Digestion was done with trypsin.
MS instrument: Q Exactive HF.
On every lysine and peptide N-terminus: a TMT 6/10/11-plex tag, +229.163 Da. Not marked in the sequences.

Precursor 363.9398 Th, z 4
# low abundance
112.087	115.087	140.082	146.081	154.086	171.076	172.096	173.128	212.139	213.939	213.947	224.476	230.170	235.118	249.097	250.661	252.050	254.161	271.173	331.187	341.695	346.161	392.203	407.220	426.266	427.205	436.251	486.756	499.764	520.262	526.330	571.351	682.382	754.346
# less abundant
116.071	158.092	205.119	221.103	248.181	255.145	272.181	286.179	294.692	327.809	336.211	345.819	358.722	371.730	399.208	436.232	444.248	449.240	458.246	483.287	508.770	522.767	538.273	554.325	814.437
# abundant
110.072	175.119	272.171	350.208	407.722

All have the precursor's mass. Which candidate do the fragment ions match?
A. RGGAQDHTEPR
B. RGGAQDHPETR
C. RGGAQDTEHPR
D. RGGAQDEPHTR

Option: C; peptide: RGGAQDTEHPR.

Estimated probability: 99%
Ion assignments:
110.072,imm(H)
112.087,imm(R-17)
158.092,y1-17
175.119,y1
205.119,y3^2
230.170,whole tag
235.118,int HP
250.661,b3^2
254.161,y2-18
255.145,y2-17
272.171,y2
286.179,b4^2
341.695,b5-17^2
350.208,b5^2
392.203,y3-17
399.208,b6-17^2
407.722,b6^2
426.266,b2-17
449.240,b7-18^2
458.246,b7^2
483.287,b3-17
520.262,y4-18
522.767,b8^2
538.273,y4
554.325,b4-17
571.351,b4
682.382,b5-17
754.346,y6
814.437,b6